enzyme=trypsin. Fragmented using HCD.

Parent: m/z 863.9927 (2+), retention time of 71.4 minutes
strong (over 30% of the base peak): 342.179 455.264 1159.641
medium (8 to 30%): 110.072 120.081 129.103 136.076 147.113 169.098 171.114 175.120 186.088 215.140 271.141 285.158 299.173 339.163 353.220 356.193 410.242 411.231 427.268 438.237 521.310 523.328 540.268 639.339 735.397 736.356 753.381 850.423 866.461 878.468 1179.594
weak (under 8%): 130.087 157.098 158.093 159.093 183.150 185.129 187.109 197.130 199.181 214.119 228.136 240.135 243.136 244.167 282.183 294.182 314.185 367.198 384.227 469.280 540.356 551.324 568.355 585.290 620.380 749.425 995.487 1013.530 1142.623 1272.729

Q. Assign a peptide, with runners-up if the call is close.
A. IGVNAIPAIEEVNIFK, firm

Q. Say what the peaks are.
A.
1159.641: y10
342.179: internal GVNA
455.264: b5
120.081: imm. F
438.237: b5-NH3
299.173: internal NAI
129.103: y1-H2O
540.268: internal PAIEE
639.339: internal PAIEEV
427.268: a5
521.310: y4
271.141: internal GVN
353.220: internal AIPA
285.158: internal VNA
147.113: y1
171.114: b2
878.468: y7
294.182: y2
1272.729: y11
620.380: y5
749.425: y6
282.183: internal AIP
1142.623: y10-NH3
130.087: y1-NH3
384.227: b4
551.324: b6-NH3
367.198: b4-NH3

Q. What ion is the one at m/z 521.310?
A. That peak, m/z 521.310, is y4: the last 4 residues (NIFK), charge 1+.

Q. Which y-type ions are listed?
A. y1, y2, y4, y5, y6, y7, y10 and y11.